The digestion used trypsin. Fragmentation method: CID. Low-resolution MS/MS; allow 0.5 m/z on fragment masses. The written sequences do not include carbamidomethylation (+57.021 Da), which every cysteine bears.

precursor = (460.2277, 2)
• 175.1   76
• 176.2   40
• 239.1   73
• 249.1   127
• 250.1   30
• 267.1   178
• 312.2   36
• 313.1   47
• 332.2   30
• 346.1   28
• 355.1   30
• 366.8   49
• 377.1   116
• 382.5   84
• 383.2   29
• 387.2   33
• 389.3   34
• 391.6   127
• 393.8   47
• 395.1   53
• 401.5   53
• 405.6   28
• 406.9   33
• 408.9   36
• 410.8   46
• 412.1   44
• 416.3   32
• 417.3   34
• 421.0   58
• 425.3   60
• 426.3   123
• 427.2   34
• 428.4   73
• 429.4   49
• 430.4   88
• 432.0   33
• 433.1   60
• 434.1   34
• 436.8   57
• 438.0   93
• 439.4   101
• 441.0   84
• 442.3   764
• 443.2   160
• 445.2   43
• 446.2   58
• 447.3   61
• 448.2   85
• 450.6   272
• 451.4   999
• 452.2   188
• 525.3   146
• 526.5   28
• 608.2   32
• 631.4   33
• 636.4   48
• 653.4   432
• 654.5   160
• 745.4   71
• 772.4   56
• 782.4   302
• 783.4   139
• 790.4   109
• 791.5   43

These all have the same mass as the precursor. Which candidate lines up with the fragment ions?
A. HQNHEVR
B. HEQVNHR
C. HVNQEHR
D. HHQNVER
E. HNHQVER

B, which is HEQVNHR. Matches among the b and y ions: 5 for A, 11 for B, 7 for C, 4 for D and 5 for E.

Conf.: 0.99
Interpreted peaks:
175.1	y1
239.1	a2
249.1	b2-H2O
267.1	b2
312.2	y2
377.1	b3-H2O
391.6	y6²⁺
395.1	b3
426.3	y3
427.2	y3 isotope
451.4	precursor-H2O²⁺
525.3	y4
608.2	b5
636.4	y5-NH3
653.4	y5
654.5	y5 isotope
745.4	b6
782.4	y6
783.4	y6 isotope